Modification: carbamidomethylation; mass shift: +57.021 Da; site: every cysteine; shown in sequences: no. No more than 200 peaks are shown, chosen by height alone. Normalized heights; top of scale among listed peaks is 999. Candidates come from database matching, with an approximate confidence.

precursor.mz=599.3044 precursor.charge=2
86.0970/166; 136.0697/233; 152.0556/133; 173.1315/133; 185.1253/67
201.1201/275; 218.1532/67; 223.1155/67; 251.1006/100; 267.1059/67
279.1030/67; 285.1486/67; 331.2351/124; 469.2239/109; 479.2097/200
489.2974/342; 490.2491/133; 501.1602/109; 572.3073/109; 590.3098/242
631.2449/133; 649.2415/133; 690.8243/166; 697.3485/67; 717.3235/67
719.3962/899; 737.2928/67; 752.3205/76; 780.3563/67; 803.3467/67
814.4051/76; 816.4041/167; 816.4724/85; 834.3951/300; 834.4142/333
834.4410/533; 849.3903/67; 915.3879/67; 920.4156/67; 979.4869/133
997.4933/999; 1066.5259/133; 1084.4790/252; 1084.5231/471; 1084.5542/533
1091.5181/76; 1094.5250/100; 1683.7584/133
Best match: LSYDTEASIAK [high, 99%]
Modifications: none
Share of listed intensity explained: 54%
Backbone bonds with an ion: 8 of 10
Source protein: Transaldolase B (talB, P0A871)
Residues: 101-111
Measured neutral mass: 1196.594 Da
Stretches of unproven order: T5-E6, A10-K11
Fragment assignments:
86.0970	L/I immonium
173.1315	a2+
201.1201	b2+
218.1532	y2+
331.2351	y3+
479.2097	b4+
489.2974	y5+
490.2491	y9-H2O++
590.3098	p-H2O++
719.3962	y7+
780.3563	b7+
816.4041	y8-H2O+
834.4142	y8+
979.4869	y9-H2O+
997.4933	y9+
1066.5259	y10-H2O+
1084.5231	y10+

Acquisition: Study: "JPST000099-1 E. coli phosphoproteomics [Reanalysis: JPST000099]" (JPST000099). Biological source: Escherichia coli. Sample conditions: extract: phosphopeptide enrichment. Protein digestion was performed with trypsin. Mass spectrometer: TripleTOF 5600.